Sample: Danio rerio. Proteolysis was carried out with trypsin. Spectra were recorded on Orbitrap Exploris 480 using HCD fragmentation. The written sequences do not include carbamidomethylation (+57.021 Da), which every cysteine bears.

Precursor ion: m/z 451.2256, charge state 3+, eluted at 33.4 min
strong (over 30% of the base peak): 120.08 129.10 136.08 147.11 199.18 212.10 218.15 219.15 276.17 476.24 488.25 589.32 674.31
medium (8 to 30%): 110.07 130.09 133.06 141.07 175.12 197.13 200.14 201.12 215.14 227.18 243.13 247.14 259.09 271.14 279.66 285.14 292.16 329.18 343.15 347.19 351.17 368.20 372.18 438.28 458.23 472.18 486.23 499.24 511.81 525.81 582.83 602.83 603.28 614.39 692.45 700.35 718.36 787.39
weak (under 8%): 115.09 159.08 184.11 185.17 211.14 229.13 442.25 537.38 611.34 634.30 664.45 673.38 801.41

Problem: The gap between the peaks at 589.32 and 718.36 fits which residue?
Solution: The match is glutamate (E): gap 129.04, residue mass 129.04.

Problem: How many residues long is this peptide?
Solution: Peptide length = 11 residues.

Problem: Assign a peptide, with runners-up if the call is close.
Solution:
1) YKPNMELEEAK, probability 99%

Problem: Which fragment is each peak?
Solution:
y1	147.11
y2	218.15
y3	347.19
y4	476.24
y5	589.32
y6	718.36
b2	292.16
b5	634.30
b10(2+)	603.28
y1-18	129.10
y1-17	130.09
y2-18	200.14
y2-17	201.12
y3-18	329.18
y4-18	458.23
y6-18	700.35
b4-17	486.23
int. PNM	343.15
int. ELE	372.18
imm(Y)	136.08

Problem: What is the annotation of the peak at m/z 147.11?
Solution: The ion y1 gives the peak at m/z 147.11; it corresponds to the last residue (K), charge 1+.

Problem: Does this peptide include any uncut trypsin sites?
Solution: None present.

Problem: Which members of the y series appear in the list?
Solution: y1, y2, y3, y4, y5 and y6.

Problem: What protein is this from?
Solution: Proteasome subunit beta (psmb10, F1QR78), residues 184 to 194.